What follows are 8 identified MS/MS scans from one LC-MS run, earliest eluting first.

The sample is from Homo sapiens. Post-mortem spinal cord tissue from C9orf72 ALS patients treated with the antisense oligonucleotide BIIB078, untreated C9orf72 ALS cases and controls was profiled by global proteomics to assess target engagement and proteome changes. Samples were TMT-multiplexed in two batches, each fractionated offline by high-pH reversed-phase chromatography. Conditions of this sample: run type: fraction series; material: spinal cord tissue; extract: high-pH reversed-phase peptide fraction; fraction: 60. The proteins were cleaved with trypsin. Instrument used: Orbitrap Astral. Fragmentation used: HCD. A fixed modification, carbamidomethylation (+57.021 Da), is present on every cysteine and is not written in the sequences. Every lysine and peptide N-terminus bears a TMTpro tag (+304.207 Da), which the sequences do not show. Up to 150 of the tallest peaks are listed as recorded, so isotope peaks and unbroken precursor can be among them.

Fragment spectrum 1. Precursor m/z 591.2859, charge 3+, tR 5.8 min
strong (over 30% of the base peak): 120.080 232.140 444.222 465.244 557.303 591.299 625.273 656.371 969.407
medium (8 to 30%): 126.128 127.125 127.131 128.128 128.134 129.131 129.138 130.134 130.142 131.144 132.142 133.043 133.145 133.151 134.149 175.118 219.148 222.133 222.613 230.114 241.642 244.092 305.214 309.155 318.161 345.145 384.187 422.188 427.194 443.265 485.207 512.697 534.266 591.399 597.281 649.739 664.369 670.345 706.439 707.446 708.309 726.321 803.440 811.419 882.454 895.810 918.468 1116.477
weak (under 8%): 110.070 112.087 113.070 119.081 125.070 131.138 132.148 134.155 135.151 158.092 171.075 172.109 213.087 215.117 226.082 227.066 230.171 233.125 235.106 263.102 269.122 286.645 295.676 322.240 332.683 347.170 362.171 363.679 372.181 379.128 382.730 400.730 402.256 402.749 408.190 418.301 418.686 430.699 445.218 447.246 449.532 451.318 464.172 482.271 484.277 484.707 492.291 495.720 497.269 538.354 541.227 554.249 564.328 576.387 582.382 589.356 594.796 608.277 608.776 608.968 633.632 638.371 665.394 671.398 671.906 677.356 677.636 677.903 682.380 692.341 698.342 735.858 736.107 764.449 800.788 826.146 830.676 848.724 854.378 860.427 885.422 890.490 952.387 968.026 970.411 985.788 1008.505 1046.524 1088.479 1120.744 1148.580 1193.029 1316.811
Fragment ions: 175.118 [y1], 232.140 [y2], 347.170 [y3], 444.222 [y4], 222.613 [y4^2+], 557.303 [y5], 656.371 [y6], 803.440 [y7], 918.468 [y8], 1046.524 [y9], 465.244 [b1], 625.273 [b2], 726.321 [b3], 854.378 [b4], 969.407 [b5], 1116.477 [b6], 158.092 [y1-NH3], 427.194 [y4-NH3], 708.309 [b3-H2O], 952.387 [b5-NH3], 597.281 [a2], 1088.479 [a6], 213.087 [internal-PD], 230.114 [internal-TQ], 235.106 [internal-DF-CO], 244.092 [internal-QD], 263.102 [internal-DF], 362.171 [internal-DFV], 112.087 [Imm-R-NH3], 120.080 [Imm-F], 133.043 [Imm-C(cam)], 305.214 [tag ion], 126.128 [reporter ion], 127.125 [reporter ion], 127.131 [reporter ion], 128.128 [reporter ion], 128.134 [reporter ion], 129.131 [reporter ion], 129.138 [reporter ion], 130.134 [reporter ion], 130.142 [reporter ion], 131.138 [reporter ion], 131.144 [reporter ion], 132.142 [reporter ion], 132.148 [reporter ion], 133.145 [reporter ion], 133.151 [reporter ion], 134.149 [reporter ion], 134.155 [reporter ion], 135.151 [reporter ion], 970.411 [b5 13C]
Proposed peptide: CCTQDFVLPDGR
Estimated probability: 99%
Elemental formula: C68[13C]7H119N19[15N]2O24S2
Precursor mass error: +0.3 ppm
Explained intensity: 57%
Protein: Cytochrome P450 4F11 (CYP4F11, Q9HBI6)
Organism: Homo sapiens
Neutral mass: 1770.836 Da
Residues whose order the peaks leave open: none

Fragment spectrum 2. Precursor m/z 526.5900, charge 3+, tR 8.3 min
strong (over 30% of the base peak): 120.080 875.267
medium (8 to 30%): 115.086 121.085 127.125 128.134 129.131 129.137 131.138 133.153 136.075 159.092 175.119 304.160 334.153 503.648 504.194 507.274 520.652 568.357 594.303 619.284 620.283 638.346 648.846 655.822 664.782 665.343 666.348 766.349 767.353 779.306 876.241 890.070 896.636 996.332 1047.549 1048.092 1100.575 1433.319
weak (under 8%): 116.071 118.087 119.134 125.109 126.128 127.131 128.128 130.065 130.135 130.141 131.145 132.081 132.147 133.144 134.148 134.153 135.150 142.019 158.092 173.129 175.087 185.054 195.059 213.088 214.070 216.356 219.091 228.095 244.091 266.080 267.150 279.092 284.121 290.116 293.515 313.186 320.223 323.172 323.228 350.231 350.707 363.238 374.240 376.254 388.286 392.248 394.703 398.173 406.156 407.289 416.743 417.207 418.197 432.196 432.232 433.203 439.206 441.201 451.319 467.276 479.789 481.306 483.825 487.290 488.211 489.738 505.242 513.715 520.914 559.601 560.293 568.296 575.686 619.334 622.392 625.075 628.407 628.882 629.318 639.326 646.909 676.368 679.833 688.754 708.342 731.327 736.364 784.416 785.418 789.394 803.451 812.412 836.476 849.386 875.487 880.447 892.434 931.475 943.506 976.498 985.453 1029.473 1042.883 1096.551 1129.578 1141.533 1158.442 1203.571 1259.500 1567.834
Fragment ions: 175.119 [y1], 304.160 [y2], 619.284 [y4], 766.349 [y5], 392.248 [b1], 507.274 [b2], 594.303 [b3], 665.343 [b4], 812.412 [b5], 158.092 [y1-NH3], 784.416 [a5], 520.914 [precursor-NH3^3+], 120.080 [Imm-F], 159.092 [Imm-W], 126.128 [reporter ion], 127.125 [reporter ion], 127.131 [reporter ion], 128.128 [reporter ion], 128.134 [reporter ion], 129.131 [reporter ion], 129.137 [reporter ion], 130.135 [reporter ion], 130.141 [reporter ion], 131.138 [reporter ion], 131.145 [reporter ion], 132.147 [reporter ion], 133.144 [reporter ion], 133.153 [reporter ion], 134.148 [reporter ion], 134.153 [reporter ion], 135.150 [reporter ion], 121.085 [Imm-F 13C], 666.348 [b4 13C], 785.418 [a5 13C]
Proposed peptide: SDSAFFWEER
Estimated probability: 99%
Elemental formula: C66[13C]7H101N15[15N]2O22
Precursor mass error: -0.1 ppm
Explained intensity: 35%
Neutral mass: 1576.748 Da
Residues whose order the peaks leave open: W7-E8

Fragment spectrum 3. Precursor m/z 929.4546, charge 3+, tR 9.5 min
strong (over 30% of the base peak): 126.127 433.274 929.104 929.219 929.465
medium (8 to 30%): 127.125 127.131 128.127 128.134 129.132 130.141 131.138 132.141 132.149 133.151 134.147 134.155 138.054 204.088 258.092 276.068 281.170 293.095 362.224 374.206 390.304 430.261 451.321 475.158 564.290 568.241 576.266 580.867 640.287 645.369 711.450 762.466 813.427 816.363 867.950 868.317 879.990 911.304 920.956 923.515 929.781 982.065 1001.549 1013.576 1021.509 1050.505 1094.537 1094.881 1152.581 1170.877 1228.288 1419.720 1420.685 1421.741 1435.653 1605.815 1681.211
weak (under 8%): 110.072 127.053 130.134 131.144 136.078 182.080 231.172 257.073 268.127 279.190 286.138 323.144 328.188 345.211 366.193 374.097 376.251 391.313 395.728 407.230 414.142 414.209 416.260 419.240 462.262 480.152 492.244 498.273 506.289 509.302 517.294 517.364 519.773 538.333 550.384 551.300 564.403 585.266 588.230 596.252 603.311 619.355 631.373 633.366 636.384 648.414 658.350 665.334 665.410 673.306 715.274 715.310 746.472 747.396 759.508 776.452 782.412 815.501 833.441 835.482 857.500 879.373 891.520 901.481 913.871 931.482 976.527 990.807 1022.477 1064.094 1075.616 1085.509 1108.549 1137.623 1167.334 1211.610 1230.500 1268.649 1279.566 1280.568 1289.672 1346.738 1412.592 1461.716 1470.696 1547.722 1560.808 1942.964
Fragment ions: 451.321 [y1], 564.403 [y2], 711.450 [y3], 923.515 [y5], 462.262 [y5^2+], 519.773 [y6^2+], 1137.623 [y7], 433.274 [b1], 619.355 [b2], 1022.477 [b5], 1279.566 [b7], 762.466 [y4-CH4SO], 430.261 [y5-CH4SO^2+], 1021.509 [y6-NH3], 1346.738 [y9-CH4SO], 126.127 [reporter ion], 127.125 [reporter ion], 127.131 [reporter ion], 128.127 [reporter ion], 128.134 [reporter ion], 129.132 [reporter ion], 130.134 [reporter ion], 130.141 [reporter ion], 131.138 [reporter ion], 131.144 [reporter ion], 132.141 [reporter ion], 132.149 [reporter ion], 133.151 [reporter ion], 134.147 [reporter ion], 134.155 [reporter ion], 1280.568 [b7 13C]
Proposed peptide: QWQCDQEPCLVDPDM[+15.9949]IK
Estimated probability: 90%
Elemental formula: C107[13C]14H190N26[15N]4O38S3
Precursor mass error: +1.8 ppm
Explained intensity: 29%
Protein: Tubulointerstitial nephritis antigen-like (TINAGL1, Q9GZM7)
Organism: Homo sapiens
Neutral mass: 2785.342 Da
Residues whose order the peaks leave open: Q3-D5, Q6-E7, P8-L10, P13-D14

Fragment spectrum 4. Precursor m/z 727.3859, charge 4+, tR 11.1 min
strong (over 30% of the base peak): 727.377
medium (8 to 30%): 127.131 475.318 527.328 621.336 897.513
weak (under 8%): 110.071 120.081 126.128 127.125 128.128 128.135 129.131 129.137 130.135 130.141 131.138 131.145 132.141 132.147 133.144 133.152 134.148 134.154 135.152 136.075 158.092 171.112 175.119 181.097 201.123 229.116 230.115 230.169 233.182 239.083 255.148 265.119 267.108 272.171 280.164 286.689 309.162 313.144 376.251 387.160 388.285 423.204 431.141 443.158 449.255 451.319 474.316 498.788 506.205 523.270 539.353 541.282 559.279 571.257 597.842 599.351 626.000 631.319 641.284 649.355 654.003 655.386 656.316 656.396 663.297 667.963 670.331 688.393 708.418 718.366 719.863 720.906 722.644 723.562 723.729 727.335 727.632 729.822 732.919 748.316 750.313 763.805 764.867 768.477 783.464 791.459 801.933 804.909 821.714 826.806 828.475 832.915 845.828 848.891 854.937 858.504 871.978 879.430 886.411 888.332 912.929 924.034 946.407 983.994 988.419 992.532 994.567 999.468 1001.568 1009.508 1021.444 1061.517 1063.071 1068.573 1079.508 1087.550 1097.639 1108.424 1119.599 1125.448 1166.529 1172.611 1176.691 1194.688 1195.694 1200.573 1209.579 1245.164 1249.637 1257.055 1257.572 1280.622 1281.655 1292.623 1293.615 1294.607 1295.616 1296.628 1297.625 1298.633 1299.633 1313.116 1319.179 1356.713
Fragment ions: 175.119 [y1], 272.171 [y2], 527.328 [y5], 655.386 [y6], 768.477 [y7], 449.255 [y8^2+], 498.788 [y9^2+], 1097.639 [y10], 1194.688 [y11], 597.842 [y11^2+], 376.251 [b1], 475.318 [b2], 783.464 [b5], 897.513 [b6], 158.092 [y1-NH3], 255.148 [y2-NH3], 1176.691 [y11-H2O], 387.160 [internal-NSNA], 431.141 [internal-AEDD], 126.128 [reporter ion], 127.125 [reporter ion], 127.131 [reporter ion], 128.128 [reporter ion], 128.135 [reporter ion], 129.131 [reporter ion], 129.137 [reporter ion], 130.135 [reporter ion], 130.141 [reporter ion], 131.138 [reporter ion], 131.145 [reporter ion], 132.141 [reporter ion], 132.147 [reporter ion], 133.144 [reporter ion], 133.152 [reporter ion], 134.148 [reporter ion], 134.154 [reporter ion], 135.152 [reporter ion], 1195.694 [y11 13C]
Proposed peptide: AVPPNNSNAAEDDLPTVELQGVVPR
Estimated probability: 99%
Elemental formula: C119[13C]7H205N33[15N]2O43
Precursor mass error: +1.3 ppm
Explained intensity: 34%
Protein: Coagulation factor XIII A chain (F13A1, P00488)
Organism: Homo sapiens
Neutral mass: 2905.514 Da
Residues whose order the peaks leave open: P3-N5, S7-L14, G21-V23

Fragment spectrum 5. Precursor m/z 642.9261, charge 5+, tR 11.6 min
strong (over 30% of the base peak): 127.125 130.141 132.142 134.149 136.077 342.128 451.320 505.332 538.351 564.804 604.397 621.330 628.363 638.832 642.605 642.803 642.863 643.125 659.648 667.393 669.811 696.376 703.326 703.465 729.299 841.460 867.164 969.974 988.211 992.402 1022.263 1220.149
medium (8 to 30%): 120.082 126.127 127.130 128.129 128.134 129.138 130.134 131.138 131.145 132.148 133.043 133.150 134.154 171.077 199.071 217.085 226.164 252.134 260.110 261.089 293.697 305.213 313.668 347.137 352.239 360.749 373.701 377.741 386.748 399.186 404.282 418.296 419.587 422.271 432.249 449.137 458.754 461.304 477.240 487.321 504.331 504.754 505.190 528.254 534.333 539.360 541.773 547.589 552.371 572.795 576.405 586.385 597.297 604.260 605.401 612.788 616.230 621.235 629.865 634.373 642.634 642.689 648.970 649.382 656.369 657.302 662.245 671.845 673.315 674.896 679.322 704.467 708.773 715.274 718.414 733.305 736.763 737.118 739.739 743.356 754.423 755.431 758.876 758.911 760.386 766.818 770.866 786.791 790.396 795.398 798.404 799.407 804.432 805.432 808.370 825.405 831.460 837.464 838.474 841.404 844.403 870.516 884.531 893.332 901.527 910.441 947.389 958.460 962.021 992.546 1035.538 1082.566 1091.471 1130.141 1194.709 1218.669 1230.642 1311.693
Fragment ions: 451.320 [y1], 226.164 [y1^2+], 538.351 [y2], 667.393 [y3], 754.423 [y4], 841.460 [y5], 758.876 [y11^2+], 404.282 [b1], 505.332 [b2], 604.397 [b3], 703.465 [b4], 992.546 [b6], 649.382 [y3-H2O], 541.773 [y7-H2O^2+], 799.407 [y12-H2O^2+], 487.321 [b2-H2O], 586.385 [b3-H2O], 576.405 [a3], 342.128 [internal-PED], 347.137 [internal-MQS], 505.190 [internal-PEDY], 604.260 [internal-PEDYV], 703.326 [internal-PEDYVV], 133.043 [Imm-C(cam)], 136.077 [Imm-Y], 305.213 [tag ion], 126.127 [reporter ion], 127.125 [reporter ion], 127.130 [reporter ion], 128.129 [reporter ion], 128.134 [reporter ion], 129.138 [reporter ion], 130.134 [reporter ion], 130.141 [reporter ion], 131.138 [reporter ion], 131.145 [reporter ion], 132.142 [reporter ion], 132.148 [reporter ion], 133.150 [reporter ion], 134.149 [reporter ion], 134.154 [reporter ion], 539.360 [y2 13C], 605.401 [b3 13C], 704.467 [b4 13C]
Proposed peptide: VTVVCEPEDYVVVSTEMQSSESK
Estimated probability: 90%
Elemental formula: C125[13C]14H226N28[15N]4O49S2
Precursor mass error: -0.9 ppm
Explained intensity: 37%
Protein: Bifunctional purine biosynthesis protein ATIC (ATIC, P31939)
Organism: Homo sapiens
Neutral mass: 3209.594 Da
Residues whose order the peaks leave open: C5-E6, P7-V12, V13-Q18

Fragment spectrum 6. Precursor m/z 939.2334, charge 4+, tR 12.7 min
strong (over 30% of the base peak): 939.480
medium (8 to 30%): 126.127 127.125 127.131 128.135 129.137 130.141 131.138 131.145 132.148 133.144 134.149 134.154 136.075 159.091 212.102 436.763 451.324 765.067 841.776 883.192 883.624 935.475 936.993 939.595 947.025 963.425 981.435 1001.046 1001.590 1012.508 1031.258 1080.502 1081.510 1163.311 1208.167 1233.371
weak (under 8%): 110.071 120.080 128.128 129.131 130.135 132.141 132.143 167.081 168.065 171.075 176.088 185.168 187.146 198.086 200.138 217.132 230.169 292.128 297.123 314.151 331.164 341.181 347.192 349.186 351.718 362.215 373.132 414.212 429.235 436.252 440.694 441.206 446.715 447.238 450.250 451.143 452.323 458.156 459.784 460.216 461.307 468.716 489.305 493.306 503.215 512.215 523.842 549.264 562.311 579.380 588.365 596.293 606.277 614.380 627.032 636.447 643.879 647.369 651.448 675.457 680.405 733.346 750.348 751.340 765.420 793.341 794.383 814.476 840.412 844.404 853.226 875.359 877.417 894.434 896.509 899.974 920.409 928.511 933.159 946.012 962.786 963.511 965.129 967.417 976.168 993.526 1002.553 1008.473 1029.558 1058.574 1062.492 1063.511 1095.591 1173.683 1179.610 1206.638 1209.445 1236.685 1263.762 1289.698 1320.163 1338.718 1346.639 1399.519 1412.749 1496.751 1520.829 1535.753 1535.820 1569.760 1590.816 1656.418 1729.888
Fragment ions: 451.324 [y1], 883.624 [y2], 523.842 [y3^2+], 588.365 [y4^2+], 946.012 [y10^2+], 1002.553 [y11^2+], 751.340 [b4], 981.435 [b6], 1080.502 [b7], 643.879 [y5-H2O^2+], 936.993 [y10-H2O^2+], 733.346 [b4-H2O], 963.425 [b6-H2O], 1062.492 [b7-H2O], 373.132 [internal-DQE], 460.216 [internal-PFSQ], 120.080 [Imm-F], 136.075 [Imm-Y], 126.127 [reporter ion], 127.125 [reporter ion], 127.131 [reporter ion], 128.128 [reporter ion], 128.135 [reporter ion], 129.131 [reporter ion], 129.137 [reporter ion], 130.135 [reporter ion], 130.141 [reporter ion], 131.138 [reporter ion], 131.145 [reporter ion], 132.141 [reporter ion], 132.143 [reporter ion], 132.148 [reporter ion], 133.144 [reporter ion], 134.149 [reporter ion], 134.154 [reporter ion], 1081.510 [b7 13C]
Proposed peptide: DDSEETVPNPFSQLTDQELEEYKK
Estimated probability: 90%
Elemental formula: C146[13C]21H260N32[15N]6O58
Precursor mass error: -1.2 ppm
Explained intensity: 35%
Protein: Beta-adducin (ADD2, P35612)
Organism: Homo sapiens
Neutral mass: 3752.904 Da
Residues whose order the peaks leave open: D1-E4, E5-T6, P8-Q13, T15-E20

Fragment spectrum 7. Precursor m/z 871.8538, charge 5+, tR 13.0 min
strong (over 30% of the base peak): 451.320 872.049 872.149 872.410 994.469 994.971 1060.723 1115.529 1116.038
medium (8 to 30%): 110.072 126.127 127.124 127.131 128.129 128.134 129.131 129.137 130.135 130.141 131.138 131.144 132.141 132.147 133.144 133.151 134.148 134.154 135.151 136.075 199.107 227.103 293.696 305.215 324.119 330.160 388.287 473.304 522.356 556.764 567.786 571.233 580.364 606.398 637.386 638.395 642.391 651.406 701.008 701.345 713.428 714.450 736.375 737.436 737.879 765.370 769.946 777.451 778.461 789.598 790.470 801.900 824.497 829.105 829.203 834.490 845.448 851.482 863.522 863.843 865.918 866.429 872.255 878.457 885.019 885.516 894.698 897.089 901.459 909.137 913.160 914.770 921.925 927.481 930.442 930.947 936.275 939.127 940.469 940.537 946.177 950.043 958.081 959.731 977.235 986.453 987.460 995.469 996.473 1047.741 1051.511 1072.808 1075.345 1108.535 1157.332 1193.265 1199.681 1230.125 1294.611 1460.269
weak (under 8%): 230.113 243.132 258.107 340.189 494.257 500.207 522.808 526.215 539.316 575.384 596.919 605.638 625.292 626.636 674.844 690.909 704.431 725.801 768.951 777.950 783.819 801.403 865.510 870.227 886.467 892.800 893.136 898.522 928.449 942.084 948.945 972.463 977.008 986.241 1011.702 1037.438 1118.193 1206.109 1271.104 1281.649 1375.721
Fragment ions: 451.320 [y1], 522.356 [y2], 651.406 [y3], 851.482 [y5], 642.391 [y6^2+], 713.428 [y8^2+], 834.490 [y10^2+], 885.019 [y11^2+], 539.316 [b2], 886.467 [b5], 801.403 [b11^2+], 865.918 [b12^2+], 930.442 [b13^2+], 994.469 [b14^2+], 1115.529 [b16^2+], 704.431 [y8-H2O^2+], 768.951 [y9-H2O^2+], 940.537 [y12-H2O^2+], 921.925 [b13-NH3^2+], 575.384 [internal-AAK], 110.072 [Imm-H], 136.075 [Imm-Y], 305.215 [tag ion], 126.127 [reporter ion], 127.124 [reporter ion], 127.131 [reporter ion], 128.129 [reporter ion], 128.134 [reporter ion], 129.131 [reporter ion], 129.137 [reporter ion], 130.135 [reporter ion], 130.141 [reporter ion], 131.138 [reporter ion], 131.144 [reporter ion], 132.141 [reporter ion], 132.147 [reporter ion], 133.144 [reporter ion], 133.151 [reporter ion], 134.148 [reporter ion], 134.154 [reporter ion], 135.151 [reporter ion], 885.516 [y11^2+ 13C], 930.947 [b13^2+ 13C], 994.971 [b14^2+ 13C], 995.469 [b14^2+ 13C2], 1116.038 [b16^2+ 13C]
Proposed peptide: SFPSYYTSHVQEEQIEVEETIEAAKAEEAK
Estimated probability: 90%
Elemental formula: C175[13C]21H303N39[15N]6O65
Precursor mass error: +0.3 ppm
Explained intensity: 39%
Protein: Neurofilament light polypeptide (NEFL, P07196)
Organism: Homo sapiens
Neutral mass: 4354.233 Da
Residues whose order the peaks leave open: S1-F2, P3-Y5, Y6-Q11, I15-E16, V17-E19, I21-E22, A26-E27

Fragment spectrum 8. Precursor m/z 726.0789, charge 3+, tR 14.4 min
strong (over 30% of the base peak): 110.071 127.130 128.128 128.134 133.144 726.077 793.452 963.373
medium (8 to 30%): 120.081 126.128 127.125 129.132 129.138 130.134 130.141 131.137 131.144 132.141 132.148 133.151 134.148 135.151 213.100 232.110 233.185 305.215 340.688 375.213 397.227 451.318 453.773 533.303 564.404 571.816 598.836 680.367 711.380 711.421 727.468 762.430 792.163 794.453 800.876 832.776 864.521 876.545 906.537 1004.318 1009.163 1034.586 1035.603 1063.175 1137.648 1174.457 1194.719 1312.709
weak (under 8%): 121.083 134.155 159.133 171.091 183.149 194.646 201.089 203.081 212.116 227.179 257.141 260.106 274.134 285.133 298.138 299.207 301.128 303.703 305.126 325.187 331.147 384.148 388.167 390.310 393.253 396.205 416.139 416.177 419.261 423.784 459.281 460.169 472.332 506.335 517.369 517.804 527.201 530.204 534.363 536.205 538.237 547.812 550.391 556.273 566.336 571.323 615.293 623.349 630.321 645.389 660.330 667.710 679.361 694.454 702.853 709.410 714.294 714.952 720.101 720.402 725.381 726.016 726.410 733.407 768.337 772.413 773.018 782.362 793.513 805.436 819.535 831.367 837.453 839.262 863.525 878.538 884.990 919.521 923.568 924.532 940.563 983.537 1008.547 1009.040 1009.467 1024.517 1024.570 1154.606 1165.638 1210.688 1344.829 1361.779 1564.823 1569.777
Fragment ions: 451.318 [y1], 564.404 [y2], 864.521 [y4], 571.816 [y6^2+], 419.261 [b1], 533.303 [b2], 680.367 [b3], 793.452 [b4], 906.537 [b5], 1034.586 [b6], 1165.638 [b7], 1312.709 [b8], 878.538 [a5], 720.402 [precursor-NH3^3+], 726.077 [precursor^3+], 416.177 [internal-MFH], 110.071 [Imm-H], 120.081 [Imm-F], 305.215 [tag ion], 126.128 [reporter ion], 127.125 [reporter ion], 127.130 [reporter ion], 128.128 [reporter ion], 128.134 [reporter ion], 129.132 [reporter ion], 129.138 [reporter ion], 130.134 [reporter ion], 130.141 [reporter ion], 131.137 [reporter ion], 131.144 [reporter ion], 132.141 [reporter ion], 132.148 [reporter ion], 133.144 [reporter ion], 133.151 [reporter ion], 134.148 [reporter ion], 134.155 [reporter ion], 135.151 [reporter ion], 121.083 [Imm-F 13C], 726.410 [precursor^3+ 13C], 794.453 [b4 13C]
Proposed peptide: NNFLIQMFHYIK
Estimated probability: 99%
Elemental formula: C91[13C]14H160N20[15N]4O23S
Precursor mass error: -0.5 ppm
Explained intensity: 52%
Protein: Aspartoacylase (ASPA, P45381)
Organism: Homo sapiens
Neutral mass: 2175.215 Da
Residues whose order the peaks leave open: H9-Y10